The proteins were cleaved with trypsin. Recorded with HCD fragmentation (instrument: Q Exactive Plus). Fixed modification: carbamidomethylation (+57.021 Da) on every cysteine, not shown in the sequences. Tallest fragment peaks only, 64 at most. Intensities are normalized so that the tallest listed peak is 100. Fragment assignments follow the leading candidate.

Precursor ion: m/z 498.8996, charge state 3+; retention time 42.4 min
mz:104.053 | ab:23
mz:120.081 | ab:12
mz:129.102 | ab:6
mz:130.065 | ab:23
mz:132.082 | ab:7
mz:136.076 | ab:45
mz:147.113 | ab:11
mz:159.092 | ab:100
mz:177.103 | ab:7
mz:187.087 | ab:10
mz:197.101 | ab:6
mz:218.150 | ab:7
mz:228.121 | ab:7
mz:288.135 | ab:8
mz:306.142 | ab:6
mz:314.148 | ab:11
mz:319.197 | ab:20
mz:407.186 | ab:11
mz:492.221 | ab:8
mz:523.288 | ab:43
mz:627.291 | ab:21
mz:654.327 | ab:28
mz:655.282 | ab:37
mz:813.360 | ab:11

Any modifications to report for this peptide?
Negative.

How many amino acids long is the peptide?
It has 12 residues.

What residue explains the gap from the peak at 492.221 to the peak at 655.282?
The spacing comes out at 163.061. That corresponds to tyrosine (Y), residue mass 163.063.

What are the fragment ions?
147.113 y1+, 218.150 y2+, 319.197 y3+, 523.288 y5+, 654.327 y6+, 492.221 b4+, 655.282 b5+, 129.102 y1-H2O+, 197.101 b2-NH3+, 627.291 a5+, 288.135 int(GFT-H2O), 306.142 int(GFT), 104.053 Imm-M, 120.081 Imm-F, 136.076 Imm-Y, 159.092 Imm-W

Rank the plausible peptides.
GRDYYWMGFTAK
Reliability: very strong, 99%